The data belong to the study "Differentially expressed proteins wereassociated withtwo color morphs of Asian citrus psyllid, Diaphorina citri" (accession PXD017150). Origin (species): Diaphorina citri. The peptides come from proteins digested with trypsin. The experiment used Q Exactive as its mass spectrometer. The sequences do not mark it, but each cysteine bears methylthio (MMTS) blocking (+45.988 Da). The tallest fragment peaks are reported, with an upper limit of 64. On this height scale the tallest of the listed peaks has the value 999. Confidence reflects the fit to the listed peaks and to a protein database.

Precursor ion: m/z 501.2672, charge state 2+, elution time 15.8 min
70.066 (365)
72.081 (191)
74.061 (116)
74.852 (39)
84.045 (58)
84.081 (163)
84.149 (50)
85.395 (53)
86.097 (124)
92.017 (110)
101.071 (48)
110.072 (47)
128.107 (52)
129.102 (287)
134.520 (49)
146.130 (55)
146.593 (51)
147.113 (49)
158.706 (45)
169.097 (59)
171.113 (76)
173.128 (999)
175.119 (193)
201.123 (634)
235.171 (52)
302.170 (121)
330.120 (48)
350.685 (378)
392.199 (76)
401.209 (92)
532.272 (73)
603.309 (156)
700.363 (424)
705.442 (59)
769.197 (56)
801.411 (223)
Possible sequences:
* TVTPAEVER (0.99)
Modifications: none | Elemental formula: C42H72N12O16 | Calculated mass: 1000.5189 Da | Mass error: +0.9 ppm | Matched intensity: 73% | Bonds covered: 5 of 8 | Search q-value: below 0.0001 | Observed mass: 1000.520 Da | Order not shown by the fragments: T1-V2, E6-E8
Fragment matches:
Imm-P: 70.066
Imm-V: 72.081
a1: 74.061
Imm-E-H2O: 84.045
internal PA: 169.097
a2: 173.128
y1: 175.119
b2: 201.123
b3: 302.170
y6++: 350.685
y7-H2O++: 392.199
y7++: 401.209
y4: 532.272
y5: 603.309
y6: 700.363
y7: 801.411